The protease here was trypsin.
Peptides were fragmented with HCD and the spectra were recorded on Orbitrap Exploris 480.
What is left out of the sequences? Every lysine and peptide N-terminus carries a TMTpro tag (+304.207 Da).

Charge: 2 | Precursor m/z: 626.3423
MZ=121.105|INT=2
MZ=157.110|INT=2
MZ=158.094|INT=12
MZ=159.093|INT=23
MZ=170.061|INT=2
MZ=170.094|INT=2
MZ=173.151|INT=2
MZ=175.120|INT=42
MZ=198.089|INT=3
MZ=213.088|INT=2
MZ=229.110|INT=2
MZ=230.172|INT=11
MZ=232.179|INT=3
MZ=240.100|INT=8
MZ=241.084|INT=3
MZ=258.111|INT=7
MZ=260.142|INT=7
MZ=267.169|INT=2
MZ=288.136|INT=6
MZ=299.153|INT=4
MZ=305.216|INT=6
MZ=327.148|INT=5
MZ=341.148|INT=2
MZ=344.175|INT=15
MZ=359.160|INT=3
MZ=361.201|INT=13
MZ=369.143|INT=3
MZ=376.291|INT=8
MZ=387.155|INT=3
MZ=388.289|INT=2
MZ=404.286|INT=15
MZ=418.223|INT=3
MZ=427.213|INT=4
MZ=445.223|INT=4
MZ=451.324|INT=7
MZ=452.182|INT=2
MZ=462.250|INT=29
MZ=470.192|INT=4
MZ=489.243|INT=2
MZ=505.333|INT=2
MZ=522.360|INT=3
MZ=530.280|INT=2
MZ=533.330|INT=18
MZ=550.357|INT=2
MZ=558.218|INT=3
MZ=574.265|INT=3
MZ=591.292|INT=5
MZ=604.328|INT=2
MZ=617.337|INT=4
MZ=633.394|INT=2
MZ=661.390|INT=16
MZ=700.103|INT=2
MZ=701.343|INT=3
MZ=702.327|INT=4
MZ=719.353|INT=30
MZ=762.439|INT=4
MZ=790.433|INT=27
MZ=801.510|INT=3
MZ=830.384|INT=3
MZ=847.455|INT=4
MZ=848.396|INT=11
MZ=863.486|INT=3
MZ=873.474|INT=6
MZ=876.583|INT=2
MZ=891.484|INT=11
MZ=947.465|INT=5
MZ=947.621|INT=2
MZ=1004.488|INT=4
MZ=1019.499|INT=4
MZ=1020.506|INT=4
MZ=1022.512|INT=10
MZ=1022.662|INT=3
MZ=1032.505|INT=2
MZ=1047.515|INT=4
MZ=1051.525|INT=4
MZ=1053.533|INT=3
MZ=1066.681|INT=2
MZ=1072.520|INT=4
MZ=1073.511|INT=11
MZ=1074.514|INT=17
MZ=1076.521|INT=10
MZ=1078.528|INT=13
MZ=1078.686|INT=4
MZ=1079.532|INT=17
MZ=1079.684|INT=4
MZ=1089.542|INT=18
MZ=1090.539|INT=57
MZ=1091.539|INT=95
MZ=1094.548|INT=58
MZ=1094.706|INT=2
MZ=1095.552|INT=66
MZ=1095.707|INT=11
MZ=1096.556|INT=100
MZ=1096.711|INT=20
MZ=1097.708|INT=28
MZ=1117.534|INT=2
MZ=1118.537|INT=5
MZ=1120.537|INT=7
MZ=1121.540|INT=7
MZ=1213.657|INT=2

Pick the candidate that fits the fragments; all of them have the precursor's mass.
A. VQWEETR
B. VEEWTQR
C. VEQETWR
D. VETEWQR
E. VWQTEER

Best fit: C

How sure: 0.99
Matched peaks: 175.120 [y1]; 361.201 [y2]; 462.250 [y3]; 591.292 [y4]; 719.353 [y5]; 848.396 [y6]; 404.286 [b1]; 533.330 [b2]; 661.390 [b3]; 790.433 [b4]; 891.484 [b5]; 157.110 [y1-18]; 158.094 [y1-17]; 344.175 [y2-17]; 445.223 [y3-17]; 574.265 [y4-17]; 701.343 [y5-18]; 702.327 [y5-17]; 830.384 [y6-18]; 873.474 [b5-18]; 376.291 [a1]; 505.333 [a2]; 633.394 [a3]; 762.439 [a4]; 863.486 [a5]; 617.337 [parent-18(2+)]; 341.148 [QET-18 internal]; 359.160 [QET internal]; 369.143 [EQE-18 internal]; 387.155 [EQE internal]; 159.093 [immonium W]; 305.216 [whole tag]